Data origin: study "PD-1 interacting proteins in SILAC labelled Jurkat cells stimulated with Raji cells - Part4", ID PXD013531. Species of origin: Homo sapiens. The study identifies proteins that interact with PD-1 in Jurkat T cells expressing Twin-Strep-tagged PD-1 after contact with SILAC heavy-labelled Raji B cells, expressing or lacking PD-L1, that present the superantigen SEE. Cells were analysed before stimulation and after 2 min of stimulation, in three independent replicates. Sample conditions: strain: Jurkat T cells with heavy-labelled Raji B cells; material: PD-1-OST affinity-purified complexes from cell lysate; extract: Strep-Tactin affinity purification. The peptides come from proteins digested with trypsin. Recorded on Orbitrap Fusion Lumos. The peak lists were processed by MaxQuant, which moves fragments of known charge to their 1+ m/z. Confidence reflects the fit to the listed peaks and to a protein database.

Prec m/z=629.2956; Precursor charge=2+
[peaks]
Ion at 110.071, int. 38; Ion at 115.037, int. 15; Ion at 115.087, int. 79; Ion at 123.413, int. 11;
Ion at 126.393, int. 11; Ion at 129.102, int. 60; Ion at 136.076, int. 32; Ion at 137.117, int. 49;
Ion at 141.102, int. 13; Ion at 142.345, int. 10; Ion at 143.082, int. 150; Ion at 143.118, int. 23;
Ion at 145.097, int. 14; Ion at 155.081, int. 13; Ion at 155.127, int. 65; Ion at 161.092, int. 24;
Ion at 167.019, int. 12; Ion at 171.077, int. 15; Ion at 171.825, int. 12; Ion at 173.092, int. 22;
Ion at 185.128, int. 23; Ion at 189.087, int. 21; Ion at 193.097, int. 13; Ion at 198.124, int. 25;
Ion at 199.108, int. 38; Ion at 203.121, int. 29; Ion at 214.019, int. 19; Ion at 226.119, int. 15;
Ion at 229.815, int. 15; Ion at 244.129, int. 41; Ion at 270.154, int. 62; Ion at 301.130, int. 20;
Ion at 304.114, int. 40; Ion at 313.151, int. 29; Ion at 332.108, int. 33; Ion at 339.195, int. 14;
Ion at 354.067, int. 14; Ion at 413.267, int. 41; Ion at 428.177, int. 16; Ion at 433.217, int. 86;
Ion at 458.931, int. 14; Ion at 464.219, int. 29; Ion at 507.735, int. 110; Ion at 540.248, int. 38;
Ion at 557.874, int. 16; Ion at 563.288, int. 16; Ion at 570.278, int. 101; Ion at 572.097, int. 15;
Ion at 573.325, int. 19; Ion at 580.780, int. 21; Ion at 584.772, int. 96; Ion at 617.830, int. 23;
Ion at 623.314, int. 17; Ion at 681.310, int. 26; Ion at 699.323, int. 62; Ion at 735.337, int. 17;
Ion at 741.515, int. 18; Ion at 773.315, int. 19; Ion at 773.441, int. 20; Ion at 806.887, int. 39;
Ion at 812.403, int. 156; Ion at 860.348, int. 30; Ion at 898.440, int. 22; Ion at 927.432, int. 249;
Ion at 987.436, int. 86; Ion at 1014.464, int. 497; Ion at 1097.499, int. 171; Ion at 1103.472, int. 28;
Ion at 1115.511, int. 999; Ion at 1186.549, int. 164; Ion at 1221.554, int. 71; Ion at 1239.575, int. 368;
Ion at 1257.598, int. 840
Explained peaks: y1 at 155.127, y2 at 270.154, y3 at 433.217, y4 at 570.278, y5 at 699.323, y6 at 812.403, y7 at 927.432, y7(2+) at 464.219, y8 at 1014.464, y8(2+) at 507.735, y9 at 1115.511, y10 at 1186.549, b2 at 143.082, b3 at 244.129, b10 at 1103.472, y1-H2O at 137.117, y5-H2O at 681.310, y9-H2O at 1097.499, y10-H2O(2+) at 584.772, b3-H2O at 226.119, b4-H2O at 313.151, b5-H2O at 428.177, a2 at 115.087, internal-AT-CO at 145.097, internal-AT-H2O at 155.081, internal-TS-CO at 161.092, internal-TS-H2O at 171.077, internal-AT at 173.092, internal-TS at 189.087, internal-HY at 301.130, internal-TSD at 304.114, H immonium at 110.071, Y immonium at 136.076
Peptide matches:
  AATSDLEHYDK(+8.01) (prob. 0.99)
Modifications: a heavy SILAC label on K11; Theoretical neutral mass: 1256.5764 Da; Matched intensity: 62%; Backbone bonds with an ion: 10 of 10; Protein match: Nucleobindin-2 (NUCB2, P80303); Residues: 161-171